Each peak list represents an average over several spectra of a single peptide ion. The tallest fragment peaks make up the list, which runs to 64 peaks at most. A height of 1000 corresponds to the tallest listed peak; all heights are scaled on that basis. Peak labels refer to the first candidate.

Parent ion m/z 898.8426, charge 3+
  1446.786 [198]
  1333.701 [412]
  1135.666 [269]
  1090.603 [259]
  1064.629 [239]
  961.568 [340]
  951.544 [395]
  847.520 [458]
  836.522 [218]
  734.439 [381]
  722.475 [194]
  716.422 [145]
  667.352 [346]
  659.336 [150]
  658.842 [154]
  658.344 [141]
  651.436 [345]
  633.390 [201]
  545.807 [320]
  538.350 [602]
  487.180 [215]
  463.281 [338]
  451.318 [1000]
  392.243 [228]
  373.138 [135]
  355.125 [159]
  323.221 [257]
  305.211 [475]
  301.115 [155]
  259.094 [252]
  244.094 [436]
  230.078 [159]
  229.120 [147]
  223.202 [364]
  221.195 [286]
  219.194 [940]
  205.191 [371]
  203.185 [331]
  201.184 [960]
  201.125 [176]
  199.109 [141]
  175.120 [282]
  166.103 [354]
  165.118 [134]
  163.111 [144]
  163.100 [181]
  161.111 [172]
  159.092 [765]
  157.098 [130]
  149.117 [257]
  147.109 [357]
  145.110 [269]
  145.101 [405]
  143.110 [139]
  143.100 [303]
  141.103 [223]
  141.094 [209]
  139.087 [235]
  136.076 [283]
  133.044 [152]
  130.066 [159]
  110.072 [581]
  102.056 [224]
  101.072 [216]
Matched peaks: y1 +K[iTRAQ8plex] at 451.318, y2 +S at 538.350, y3 +L at 651.436, y4 +A at 722.475, y5 +N at 836.522, y6 +N[Deamidated] at 951.544, y7 +L at 1064.629, y8 +A at 1135.666, b1 +[iTRAQ8plex]-S at 392.243, b2 +A at 463.281, b4 +LG at 633.390, b5 +T at 734.439, b6 +L at 847.520, b7 +N at 961.568, b8 +E at 1090.603, b10 +QD at 1333.701, b11 +L at 1446.786, b5-H2O at 716.422, N[Deamidated]NA internal at 301.115, EQD-H2O internal at 355.125, EQD internal at 373.138, NEQD internal at 487.180, Q immonium at 101.072, E immonium at 102.056, whole tag at 305.211
Best hit: [iTRAQ8plex]-SALGTLNEQDLLALN[Deamidated]NALSK[iTRAQ8plex]
ID confidence: probable
Not ruled out: [iTRAQ8plex]-SALGTLNEQDLLALNN[Deamidated]ALSK[iTRAQ8plex] (outside chance)
The site of the modification is ambiguous.
Modifications: an iTRAQ 8-plex tag on the N-terminus, deamidation on N15 and an iTRAQ 8-plex tag on K20 | Theoretical neutral mass: 2693.5061 Da | Explained intensity: 40% | Bonds covered: 17 of 19 | Protein match: Outer membrane protein TolC (tolC, P02930)

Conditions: Organism of origin: Escherichia coli. MS2 fragmentation method: HCD.